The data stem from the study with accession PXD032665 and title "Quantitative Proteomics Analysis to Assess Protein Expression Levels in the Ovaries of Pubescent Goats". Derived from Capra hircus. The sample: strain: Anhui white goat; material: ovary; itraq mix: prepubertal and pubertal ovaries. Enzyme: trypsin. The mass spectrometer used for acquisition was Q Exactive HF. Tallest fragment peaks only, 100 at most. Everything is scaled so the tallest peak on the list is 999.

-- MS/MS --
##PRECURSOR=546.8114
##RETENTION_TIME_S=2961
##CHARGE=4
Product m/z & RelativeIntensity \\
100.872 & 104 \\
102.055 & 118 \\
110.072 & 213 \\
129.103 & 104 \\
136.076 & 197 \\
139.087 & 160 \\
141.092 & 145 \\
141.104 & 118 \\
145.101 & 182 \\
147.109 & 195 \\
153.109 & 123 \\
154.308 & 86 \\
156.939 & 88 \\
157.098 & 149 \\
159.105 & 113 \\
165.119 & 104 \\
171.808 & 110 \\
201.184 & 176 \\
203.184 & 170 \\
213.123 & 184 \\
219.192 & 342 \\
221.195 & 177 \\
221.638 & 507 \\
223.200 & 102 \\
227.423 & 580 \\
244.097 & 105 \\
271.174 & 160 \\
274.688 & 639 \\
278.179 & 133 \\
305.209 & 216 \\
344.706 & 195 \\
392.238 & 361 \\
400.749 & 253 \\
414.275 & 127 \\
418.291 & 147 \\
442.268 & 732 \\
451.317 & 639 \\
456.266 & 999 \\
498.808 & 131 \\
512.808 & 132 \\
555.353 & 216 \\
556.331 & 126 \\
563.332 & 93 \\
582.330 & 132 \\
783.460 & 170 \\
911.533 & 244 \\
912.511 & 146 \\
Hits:
- (itraq8)-HIIDQLSSGFFSPK(itraq8) [99%]
Modified residues: an iTRAQ 8-plex tag on the N-terminus and an iTRAQ 8-plex tag on K14 | Chemical formula: C87[13C]14H158N24[15N]2O27 | Bond coverage: 8 of 13 | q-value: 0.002 | Protein: Alpha-1,4 glucan phosphorylase (PYGM, A0A452E823) | Species: Capra hircus | Observed mass: 2183.216 Da | Order not shown by the fragments: I3-D4, S8-S12
Ions assigned: 110.072 [Imm-H], 221.638 [b1²⁺], 274.688 [y2²⁺], 278.179 [b2²⁺], 392.238 [b4²⁺], 414.275 [a1], 442.268 [b1], 451.317 [y1], 456.266 [b5²⁺], 512.808 [b6²⁺], 555.353 [b2], 556.331 [b7²⁺], 783.460 [b4], 911.533 [b5], 912.511 [y5-NH3]